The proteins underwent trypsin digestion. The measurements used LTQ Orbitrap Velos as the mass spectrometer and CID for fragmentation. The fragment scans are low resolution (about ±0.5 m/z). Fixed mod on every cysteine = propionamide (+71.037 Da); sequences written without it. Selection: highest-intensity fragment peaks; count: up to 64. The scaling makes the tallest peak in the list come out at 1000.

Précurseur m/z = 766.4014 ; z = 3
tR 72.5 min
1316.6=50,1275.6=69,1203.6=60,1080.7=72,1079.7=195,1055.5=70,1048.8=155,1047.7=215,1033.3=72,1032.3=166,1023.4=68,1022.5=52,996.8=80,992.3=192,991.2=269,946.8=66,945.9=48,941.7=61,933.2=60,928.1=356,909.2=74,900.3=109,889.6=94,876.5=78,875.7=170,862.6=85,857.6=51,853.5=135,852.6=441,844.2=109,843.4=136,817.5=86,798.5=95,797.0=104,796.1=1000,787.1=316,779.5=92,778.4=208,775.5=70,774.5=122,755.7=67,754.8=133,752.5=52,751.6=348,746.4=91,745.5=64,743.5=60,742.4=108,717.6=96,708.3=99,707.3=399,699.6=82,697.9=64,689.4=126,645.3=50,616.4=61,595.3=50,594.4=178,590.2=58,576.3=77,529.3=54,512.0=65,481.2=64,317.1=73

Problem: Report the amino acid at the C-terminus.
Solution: That is lysine (K).

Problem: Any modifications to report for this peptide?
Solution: No, there is none to report.

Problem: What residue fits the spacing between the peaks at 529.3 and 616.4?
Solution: Between the peaks lies a gap of 87.1, matching serine (S), for which the residue mass is 87.0.

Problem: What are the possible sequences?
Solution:
* STYEIIAPEDVGFTGTSLVLGK, 99%

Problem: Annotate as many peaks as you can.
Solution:
m/z 317.1: y3
m/z 529.3: y5
m/z 616.4: y6
m/z 717.6: y7
m/z 774.5: y8
m/z 1022.5: y10
m/z 512.0: y10^2
m/z 1079.7: y11
m/z 590.2: y12^2
m/z 796.1: y16^2
m/z 852.6: y17^2
m/z 909.2: y18^2
m/z 1055.5: y20^2
m/z 481.2: b4
m/z 594.4: b5
m/z 707.3: b6
m/z 778.4: b7
m/z 1275.6: b12
m/z 941.7: b18^2
m/z 991.2: b19^2
m/z 1047.7: b20^2
m/z 699.6: y7-H2O
m/z 751.6: y15-H2O^2
m/z 787.1: y16-H2O^2
m/z 900.3: y18-H2O^2
m/z 576.3: b5-H2O
m/z 689.4: b6-H2O
m/z 875.7: y9 or b8
m/z 595.3: b5+i
m/z 708.3: b6+i
m/z 775.5: y8+i
m/z 779.5: b7+i
m/z 1080.7: y11+i

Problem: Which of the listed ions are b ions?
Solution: b4, b5, b6, b7, b12, b18, b19 and b20.

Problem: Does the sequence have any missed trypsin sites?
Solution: Missed sites: 0.

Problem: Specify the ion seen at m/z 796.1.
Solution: m/z 796.1 is identified as y16^2, representing the last 16 residues (APEDVGFTGTSLVLGK), charge 2+.